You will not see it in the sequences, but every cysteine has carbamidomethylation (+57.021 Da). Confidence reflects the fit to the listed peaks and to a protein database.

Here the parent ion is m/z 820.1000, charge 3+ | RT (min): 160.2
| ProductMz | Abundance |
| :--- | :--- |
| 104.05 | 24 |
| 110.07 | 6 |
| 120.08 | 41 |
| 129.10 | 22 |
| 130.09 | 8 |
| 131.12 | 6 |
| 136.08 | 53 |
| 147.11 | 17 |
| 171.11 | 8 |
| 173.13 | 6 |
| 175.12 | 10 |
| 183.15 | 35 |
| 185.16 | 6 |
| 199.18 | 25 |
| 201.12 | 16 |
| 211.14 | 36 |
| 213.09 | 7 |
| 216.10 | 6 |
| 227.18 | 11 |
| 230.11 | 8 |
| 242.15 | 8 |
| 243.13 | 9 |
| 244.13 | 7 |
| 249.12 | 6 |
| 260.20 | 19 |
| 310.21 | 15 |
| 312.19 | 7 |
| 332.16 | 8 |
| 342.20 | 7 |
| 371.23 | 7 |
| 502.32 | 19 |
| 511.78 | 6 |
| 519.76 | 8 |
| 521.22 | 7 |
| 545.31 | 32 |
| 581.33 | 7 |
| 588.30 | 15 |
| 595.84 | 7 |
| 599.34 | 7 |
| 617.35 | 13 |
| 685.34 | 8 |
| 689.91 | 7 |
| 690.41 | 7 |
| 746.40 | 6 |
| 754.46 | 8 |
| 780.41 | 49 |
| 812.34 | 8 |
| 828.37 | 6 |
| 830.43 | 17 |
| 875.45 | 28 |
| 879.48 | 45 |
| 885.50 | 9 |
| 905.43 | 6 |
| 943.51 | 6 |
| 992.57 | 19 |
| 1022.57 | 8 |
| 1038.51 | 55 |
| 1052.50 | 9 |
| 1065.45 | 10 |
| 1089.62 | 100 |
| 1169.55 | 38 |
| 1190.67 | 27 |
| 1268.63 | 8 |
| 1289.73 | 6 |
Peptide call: LLDKEFEYMVTPLVYDLELK - 0.99
PTMs: none; Calculated mass: 2457.2753 Da; Bond coverage: 16 of 19; Measured neutral mass: 2457.278 Da; Stretches of unproven order: K4-E5, L17-E18
Peak annotations: 1089.62 is y9 | 1038.51 is b8 | 136.08 is imm Y | 780.41 is y6 | 879.48 is y7 | 120.08 is imm F | 1169.55 is b9 | 211.14 is PL internal | 183.15 is PL-CO internal | 545.31 is y9++ | 875.45 is b7 | 1190.67 is y10 | 199.18 is a2 | 104.05 is imm M | 129.10 is y1-H2O | 992.57 is y8 | 260.20 is y2 | 502.32 is y4 | 147.11 is y1 | 201.12 is VT internal | 588.30 is PLVYD internal | 310.21 is PLV internal | 617.35 is y5 | 227.18 is b2 | 243.13 is LE internal | 519.76 is b8++ | 685.34 is b11++ | 1268.63 is b10 | 332.16 is MVT internal | 130.09 is y1-NH3 | 595.84 is y10++ | 581.33 is b5-H2O | 244.13 is DK internal | 599.34 is b5 | 521.22 is YDLE internal | 312.19 is TPL internal | 371.23 is y3-H2O | 342.20 is b3 | 746.40 is b6 | 1289.73 is y11 | 173.13 is VT-CO internal

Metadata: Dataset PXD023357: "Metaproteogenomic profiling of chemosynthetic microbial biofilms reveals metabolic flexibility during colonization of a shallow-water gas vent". Cleaved with trypsin.